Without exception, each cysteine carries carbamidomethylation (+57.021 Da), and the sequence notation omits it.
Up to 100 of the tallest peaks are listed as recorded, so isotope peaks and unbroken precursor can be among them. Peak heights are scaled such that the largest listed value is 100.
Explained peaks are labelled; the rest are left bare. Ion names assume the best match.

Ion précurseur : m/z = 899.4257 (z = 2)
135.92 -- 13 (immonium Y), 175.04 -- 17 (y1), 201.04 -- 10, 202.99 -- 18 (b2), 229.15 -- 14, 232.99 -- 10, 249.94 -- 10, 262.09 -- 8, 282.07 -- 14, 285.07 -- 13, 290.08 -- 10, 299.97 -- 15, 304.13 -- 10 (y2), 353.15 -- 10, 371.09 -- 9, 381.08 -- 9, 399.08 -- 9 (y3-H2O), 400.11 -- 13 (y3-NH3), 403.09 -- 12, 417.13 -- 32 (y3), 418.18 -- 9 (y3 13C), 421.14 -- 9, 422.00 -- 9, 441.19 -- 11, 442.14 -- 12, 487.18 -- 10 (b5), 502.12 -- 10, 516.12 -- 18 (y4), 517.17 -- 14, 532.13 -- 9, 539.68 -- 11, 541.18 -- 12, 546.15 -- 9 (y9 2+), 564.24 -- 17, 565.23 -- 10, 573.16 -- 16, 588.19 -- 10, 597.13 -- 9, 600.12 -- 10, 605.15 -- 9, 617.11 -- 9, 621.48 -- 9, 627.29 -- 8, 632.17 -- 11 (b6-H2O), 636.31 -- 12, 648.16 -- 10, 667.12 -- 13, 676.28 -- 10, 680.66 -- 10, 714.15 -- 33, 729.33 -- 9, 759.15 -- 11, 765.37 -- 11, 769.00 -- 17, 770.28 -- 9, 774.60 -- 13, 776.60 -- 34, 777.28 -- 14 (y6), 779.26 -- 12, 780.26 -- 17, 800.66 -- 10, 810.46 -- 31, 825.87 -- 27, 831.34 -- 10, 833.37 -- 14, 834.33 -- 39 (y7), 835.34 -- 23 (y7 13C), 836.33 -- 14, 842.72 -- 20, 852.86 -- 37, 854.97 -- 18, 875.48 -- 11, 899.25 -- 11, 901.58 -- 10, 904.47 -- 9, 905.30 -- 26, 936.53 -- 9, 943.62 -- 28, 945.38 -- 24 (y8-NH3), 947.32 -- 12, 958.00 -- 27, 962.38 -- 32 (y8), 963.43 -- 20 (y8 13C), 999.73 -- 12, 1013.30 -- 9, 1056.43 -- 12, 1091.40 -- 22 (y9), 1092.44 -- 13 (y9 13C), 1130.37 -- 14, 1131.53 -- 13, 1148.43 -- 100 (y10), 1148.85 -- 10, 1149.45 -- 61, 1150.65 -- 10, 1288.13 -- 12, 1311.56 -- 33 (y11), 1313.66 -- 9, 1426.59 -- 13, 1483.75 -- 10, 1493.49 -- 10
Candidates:
  SDIGNYGEQGNFVLER [0.99]
Elemental formula: C77H116N22O28
Error: +2.2 ppm
Share of listed intensity explained: 31%
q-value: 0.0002
Source protein: Glycosyl transferase, family 2 (Tery_3238, Q10ZH1)
Residues: 74-89

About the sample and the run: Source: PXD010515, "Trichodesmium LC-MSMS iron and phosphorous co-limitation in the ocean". The origin of the sample is Trichodesmium erythraeum IMS101. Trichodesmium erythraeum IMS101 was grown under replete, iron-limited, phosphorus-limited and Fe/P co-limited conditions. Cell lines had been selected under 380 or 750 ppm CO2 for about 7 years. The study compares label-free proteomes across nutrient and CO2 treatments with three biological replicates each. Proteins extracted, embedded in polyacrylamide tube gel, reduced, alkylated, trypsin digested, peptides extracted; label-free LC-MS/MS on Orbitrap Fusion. Conditions of this sample: strain: IMS101. Cleavage enzyme: trypsin. The spectra were recorded on Orbitrap Fusion. Expect fragment mass errors of up to 0.5 m/z.